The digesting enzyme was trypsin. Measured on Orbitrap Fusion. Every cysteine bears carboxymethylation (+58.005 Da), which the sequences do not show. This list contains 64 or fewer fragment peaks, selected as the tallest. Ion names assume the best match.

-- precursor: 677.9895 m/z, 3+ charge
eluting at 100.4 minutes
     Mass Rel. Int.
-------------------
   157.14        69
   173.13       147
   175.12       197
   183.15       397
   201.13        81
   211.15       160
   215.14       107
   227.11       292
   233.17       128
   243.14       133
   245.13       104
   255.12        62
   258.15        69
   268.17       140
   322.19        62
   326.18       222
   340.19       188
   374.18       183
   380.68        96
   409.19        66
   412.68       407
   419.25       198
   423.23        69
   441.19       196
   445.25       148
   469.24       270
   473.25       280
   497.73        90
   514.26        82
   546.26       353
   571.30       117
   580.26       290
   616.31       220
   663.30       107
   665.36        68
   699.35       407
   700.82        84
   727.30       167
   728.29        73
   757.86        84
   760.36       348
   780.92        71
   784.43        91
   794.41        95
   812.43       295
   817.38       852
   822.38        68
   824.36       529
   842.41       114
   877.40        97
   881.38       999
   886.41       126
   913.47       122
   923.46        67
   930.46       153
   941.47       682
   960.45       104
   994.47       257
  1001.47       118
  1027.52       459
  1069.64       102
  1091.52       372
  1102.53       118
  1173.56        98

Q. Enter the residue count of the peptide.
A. 17 amino acid residues.

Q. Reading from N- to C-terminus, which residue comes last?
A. R, arginine.

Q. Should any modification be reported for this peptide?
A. Yes. To report: oxidation on M13.

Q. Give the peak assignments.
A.
m/z 175.12: y1+
m/z 322.19: y2+
m/z 419.25: y3+
m/z 580.26: y4+
m/z 727.30: y5+
m/z 824.36: y6+
m/z 412.68: y6++
m/z 881.38: y7+
m/z 441.19: y7++
m/z 994.47: y8+
m/z 497.73: y8++
m/z 1091.52: y9+
m/z 546.26: y9++
m/z 245.13: b2+
m/z 374.18: b3+
m/z 473.25: b4+
m/z 699.35: b6+
m/z 812.43: b7+
m/z 941.47: b8+
m/z 663.30: y5-CH4SO+
m/z 760.36: y6-CH4SO+
m/z 380.68: y6-CH4SO++
m/z 817.38: y7-CH4SO+
m/z 409.19: y7-CH4SO++
m/z 930.46: y8-CH4SO+
m/z 1027.52: y9-CH4SO+
m/z 514.26: y9-CH4SO++
m/z 923.46: b8-H2O+
m/z 445.25: a4+
m/z 784.43: a7+
m/z 913.47: a8+
m/z 183.15: internal PL-CO
m/z 211.15: internal PL
m/z 215.14: internal EL-CO
m/z 227.11: internal PE
m/z 243.14: internal EL
m/z 268.17: internal PLG
m/z 326.18: internal PEV
m/z 340.19: internal PEL
m/z 423.23: internal PEVP
m/z 469.24: internal PELE
m/z 665.36: internal PEVPEL

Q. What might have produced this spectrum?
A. {"FPEVPELEPLGPM[+15.9949]CPFR": "99%"}

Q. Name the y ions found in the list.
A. y1, y2, y3, y4, y5, y6, y7, y8 and y9.